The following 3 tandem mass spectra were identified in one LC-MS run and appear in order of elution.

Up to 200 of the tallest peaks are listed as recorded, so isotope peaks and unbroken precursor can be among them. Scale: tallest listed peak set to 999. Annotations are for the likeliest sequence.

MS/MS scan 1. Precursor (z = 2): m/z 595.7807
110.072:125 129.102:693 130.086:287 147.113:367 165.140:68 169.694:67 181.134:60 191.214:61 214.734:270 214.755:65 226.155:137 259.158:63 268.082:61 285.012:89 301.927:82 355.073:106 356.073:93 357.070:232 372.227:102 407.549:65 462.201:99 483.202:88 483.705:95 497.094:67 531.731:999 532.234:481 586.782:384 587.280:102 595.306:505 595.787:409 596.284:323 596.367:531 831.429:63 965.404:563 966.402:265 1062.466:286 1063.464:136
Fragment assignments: y1 +K 147.113; y4 +PCD 462.201; y8 965.404; y8^2 483.202; y9 +P 1062.466; y9^2 531.731; b2 +KP 226.155; y1-18 129.102; y1-17 130.086; y8^2 M+1 483.705; y9^2 M+1 532.234; y8 M+1 966.402; y9 M+1 1063.464
Peptide call: KPPYDQPCDK (prob. 90%)
Error: +2.6 ppm
From protein: MAGUK p55 subfamily member 3 (Mpp3, O88910)
Observed mass: 1189.547 Da

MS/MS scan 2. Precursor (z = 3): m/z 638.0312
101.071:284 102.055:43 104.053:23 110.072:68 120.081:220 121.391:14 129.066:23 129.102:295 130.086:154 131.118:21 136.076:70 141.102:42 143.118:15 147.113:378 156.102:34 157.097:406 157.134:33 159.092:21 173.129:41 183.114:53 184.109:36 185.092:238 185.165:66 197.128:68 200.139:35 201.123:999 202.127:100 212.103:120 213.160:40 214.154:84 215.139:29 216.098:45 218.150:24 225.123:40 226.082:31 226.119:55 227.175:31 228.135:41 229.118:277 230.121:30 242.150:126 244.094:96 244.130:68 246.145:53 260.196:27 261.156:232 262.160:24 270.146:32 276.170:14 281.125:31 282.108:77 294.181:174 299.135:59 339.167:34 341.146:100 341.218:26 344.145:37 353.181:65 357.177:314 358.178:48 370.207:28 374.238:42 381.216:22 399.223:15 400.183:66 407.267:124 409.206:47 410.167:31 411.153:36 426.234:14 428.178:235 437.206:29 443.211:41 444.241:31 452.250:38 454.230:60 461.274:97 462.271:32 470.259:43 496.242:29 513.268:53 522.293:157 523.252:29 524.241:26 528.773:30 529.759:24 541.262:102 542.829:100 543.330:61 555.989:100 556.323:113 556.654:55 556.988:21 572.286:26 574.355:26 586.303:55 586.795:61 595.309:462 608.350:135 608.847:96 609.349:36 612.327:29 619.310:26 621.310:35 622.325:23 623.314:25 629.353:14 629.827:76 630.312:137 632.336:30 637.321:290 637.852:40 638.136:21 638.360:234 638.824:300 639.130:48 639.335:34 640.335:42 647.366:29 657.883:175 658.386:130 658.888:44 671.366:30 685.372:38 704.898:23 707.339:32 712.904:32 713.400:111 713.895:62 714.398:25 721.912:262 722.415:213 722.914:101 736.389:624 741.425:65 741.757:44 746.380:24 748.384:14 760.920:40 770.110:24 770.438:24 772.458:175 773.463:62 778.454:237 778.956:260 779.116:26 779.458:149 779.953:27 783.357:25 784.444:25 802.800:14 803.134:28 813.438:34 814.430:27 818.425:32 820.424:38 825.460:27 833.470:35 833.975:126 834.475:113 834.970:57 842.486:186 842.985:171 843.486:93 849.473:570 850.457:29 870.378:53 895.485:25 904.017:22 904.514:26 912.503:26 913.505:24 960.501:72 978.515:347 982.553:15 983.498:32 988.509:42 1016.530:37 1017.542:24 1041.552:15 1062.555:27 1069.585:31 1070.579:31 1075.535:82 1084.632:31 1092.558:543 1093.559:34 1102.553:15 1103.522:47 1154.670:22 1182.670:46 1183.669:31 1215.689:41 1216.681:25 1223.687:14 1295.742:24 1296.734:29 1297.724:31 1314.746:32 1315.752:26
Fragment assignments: y1 +K 147.113; y2 +N 261.156; y3 +I 374.238; y4 +S 461.274; y5 +I 574.355; y7 +PT 772.458; y10^2 +GRV 542.829; y11 +M 1215.689; y11^2 608.350; y12^2 +V 657.883; y13^2 +Q 721.912; y14^2 +I 778.454; y15^2 +Q 842.486; b2 +DI 229.118; b3 +Q 357.177; b4 +I 470.259; b9 1041.552; y1-18 129.102; y1-17 130.086; y2-17 244.130; y12-17 1297.724; y13-18^2 712.904; y13-17^2 713.400; y15-17^2 833.975; b3-18 339.167; b4-18 452.250; b14-18^2 760.920; a2 201.123; int. IQV 341.218; int. QIQ 370.207; int. PTIS 399.223; int. VMGR 444.241; immonium Q 101.071; immonium M 104.053; a2 M+1 202.127; b2 M+1 230.121; y2 M+1 262.160; b3 M+1 358.178; y10^2 M+1 543.330; y11^2 M+1 608.847; y11^2 M+2 609.349; y12^2 M+1 658.386; y12^2 M+2 658.888; y13-17^2 M+1 713.895; y13-17^2 M+2 714.398; y13^2 M+1 722.415; y13^2 M+2 722.914; y7 M+1 773.463; y14^2 M+1 778.956; y14^2 M+2 779.458; y14^2 M+3 779.953; y15-17^2 M+1 834.475; y15-17^2 M+2 834.970; y15^2 M+1 842.985; y15^2 M+2 843.486
Peptide call: DIQIQVMGRVPTISINK (prob. 99%)
Error: +5.5 ppm
From protein: Adenylyl cyclase-associated protein 2 (Cap2, Q9CYT6)
Observed mass: 1911.072 Da
Likely also present: SPNELVDDLFK (2+), giving b2 185.092; y2 294.181; b3 299.135; y3 407.267; b4 428.178; y4 522.293; b5 541.262; y5 637.321; b6 640.335; y6 736.389; y7 849.473; y8 978.515; y9 1092.558

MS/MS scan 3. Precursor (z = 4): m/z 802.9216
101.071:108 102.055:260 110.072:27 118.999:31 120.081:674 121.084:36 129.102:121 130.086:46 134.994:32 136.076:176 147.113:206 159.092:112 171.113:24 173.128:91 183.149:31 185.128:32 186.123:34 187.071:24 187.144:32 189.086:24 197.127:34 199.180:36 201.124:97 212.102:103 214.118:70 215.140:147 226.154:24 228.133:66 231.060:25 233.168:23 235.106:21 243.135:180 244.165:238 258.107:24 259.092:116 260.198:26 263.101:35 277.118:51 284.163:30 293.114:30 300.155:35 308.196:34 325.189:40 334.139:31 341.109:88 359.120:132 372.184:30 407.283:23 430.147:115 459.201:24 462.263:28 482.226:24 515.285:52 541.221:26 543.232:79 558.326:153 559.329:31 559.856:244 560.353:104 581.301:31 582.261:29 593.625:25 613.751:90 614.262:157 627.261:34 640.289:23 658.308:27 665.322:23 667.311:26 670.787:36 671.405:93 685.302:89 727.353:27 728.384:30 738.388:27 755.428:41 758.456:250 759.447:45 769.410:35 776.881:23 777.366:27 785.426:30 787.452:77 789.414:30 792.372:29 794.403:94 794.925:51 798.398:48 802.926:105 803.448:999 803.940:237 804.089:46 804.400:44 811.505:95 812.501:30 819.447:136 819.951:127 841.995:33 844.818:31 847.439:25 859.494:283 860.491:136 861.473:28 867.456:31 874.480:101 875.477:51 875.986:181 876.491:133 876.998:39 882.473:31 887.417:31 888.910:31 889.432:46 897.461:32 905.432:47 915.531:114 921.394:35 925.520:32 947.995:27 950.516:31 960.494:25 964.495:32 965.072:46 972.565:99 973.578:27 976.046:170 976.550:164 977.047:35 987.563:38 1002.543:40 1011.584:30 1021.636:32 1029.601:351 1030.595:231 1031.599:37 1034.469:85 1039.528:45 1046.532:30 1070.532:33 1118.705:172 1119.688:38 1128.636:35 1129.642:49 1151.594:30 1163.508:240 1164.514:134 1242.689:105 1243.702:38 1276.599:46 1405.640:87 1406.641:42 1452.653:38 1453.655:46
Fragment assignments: y1 +K 147.113; y2 +P 244.165; y5 +SNL 558.326; y6 +I 671.405; y7 +S 758.456; y8 +T 859.494; y9 +L 972.565; y10 +G 1029.601; y12 +NV 1242.689; b2 +IE 243.135; b3 +G 300.155; b8 905.432; b9 +E 1034.469; b10 +E 1163.508; b11 +L 1276.599; b12 +E 1405.640; y1-18 129.102; y1-17 130.086; y2-18 226.154; y10-18 1011.584; b8-18 887.417; a2 215.140; int. NLP 325.189; immonium E 102.055; immonium F 120.081; immonium F M+1 121.084; y5 M+1 559.329; y8 M+1 860.491; b10 M+1 1164.514; y12 M+1 1243.702; b12 M+1 1406.641
Peptide call: IEGLTDEFEELEFLSTINVGLTSISNLPK (prob. 99%)
Error: +4.2 ppm
From protein: Acidic leucine-rich nuclear phosphoprotein 32 family member A (Anp32a, O35381)
Observed mass: 3207.657 Da

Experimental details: The biological material was derived from Mus musculus. Conditions of this sample: strain: C57BL/10J; extract: SDS lysate, MED FASP LysC and trypsin digest. The proteins underwent trypsin digestion. Peptides were fragmented with HCD and the spectra were recorded on Q Exactive HF.